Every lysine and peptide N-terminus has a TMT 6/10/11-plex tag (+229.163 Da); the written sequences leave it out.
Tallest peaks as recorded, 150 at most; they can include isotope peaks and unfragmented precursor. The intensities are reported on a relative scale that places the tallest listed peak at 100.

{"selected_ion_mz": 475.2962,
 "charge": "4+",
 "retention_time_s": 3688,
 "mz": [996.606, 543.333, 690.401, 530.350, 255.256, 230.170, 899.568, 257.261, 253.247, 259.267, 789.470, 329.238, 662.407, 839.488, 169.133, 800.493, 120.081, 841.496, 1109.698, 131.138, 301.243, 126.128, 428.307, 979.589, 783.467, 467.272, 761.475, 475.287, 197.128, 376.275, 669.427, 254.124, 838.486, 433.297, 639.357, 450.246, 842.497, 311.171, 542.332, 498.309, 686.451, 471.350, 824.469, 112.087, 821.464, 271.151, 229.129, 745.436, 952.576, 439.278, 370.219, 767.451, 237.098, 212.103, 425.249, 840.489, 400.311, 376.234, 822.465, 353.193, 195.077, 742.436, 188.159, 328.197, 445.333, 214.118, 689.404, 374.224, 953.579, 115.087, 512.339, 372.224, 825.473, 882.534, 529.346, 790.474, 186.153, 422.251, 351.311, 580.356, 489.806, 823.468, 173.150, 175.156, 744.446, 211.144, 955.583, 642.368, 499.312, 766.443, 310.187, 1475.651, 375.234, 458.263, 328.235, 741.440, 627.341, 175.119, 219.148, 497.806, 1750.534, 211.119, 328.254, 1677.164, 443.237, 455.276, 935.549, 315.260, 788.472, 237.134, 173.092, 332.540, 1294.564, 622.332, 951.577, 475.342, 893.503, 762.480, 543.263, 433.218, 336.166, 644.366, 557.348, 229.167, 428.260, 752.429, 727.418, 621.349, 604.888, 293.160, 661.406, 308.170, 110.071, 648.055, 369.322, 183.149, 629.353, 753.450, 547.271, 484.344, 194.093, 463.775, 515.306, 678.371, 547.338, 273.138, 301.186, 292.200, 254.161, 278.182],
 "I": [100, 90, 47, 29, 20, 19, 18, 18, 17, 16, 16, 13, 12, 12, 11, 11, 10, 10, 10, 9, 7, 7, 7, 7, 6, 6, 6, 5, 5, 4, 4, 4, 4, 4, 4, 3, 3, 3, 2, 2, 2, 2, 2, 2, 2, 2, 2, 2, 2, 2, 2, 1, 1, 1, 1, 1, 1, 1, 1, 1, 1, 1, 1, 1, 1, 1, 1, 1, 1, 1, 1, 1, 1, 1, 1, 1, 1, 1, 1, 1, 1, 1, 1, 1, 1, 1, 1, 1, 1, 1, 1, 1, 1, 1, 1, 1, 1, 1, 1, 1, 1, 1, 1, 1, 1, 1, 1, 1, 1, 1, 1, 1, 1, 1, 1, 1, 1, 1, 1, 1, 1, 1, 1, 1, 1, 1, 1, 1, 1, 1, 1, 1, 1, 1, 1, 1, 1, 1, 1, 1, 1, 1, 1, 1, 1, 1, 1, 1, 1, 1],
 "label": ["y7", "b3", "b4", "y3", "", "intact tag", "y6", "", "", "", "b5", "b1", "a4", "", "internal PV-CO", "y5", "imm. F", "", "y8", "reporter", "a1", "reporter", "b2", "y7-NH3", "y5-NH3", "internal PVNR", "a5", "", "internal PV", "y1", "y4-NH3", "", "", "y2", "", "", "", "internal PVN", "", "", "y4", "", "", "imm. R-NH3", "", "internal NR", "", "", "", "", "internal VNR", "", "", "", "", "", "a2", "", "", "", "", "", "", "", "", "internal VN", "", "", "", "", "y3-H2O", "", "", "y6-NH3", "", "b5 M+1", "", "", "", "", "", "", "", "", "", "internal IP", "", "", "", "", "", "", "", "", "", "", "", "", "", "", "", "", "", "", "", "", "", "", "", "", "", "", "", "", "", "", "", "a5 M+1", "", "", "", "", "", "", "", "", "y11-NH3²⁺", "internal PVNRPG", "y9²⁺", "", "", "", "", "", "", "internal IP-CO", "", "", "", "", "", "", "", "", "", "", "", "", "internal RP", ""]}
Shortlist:
  VVDFVIPVNRPGK, 99%
Mods: only the fixed ones | Calculated mass: 1897.1555 Da | Precursor error: +0.1 ppm | Explained intensity: 73% | Bond coverage: 12 of 12 | Measured neutral mass: 1897.156 Da

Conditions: Sample species: Lathyrus oleraceus subsp. oleraceus. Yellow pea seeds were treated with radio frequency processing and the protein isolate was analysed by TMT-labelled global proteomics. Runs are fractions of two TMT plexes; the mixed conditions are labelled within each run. The sample: material: seed protein isolate. The digest was prepared with trypsin. Data were collected on Q Exactive.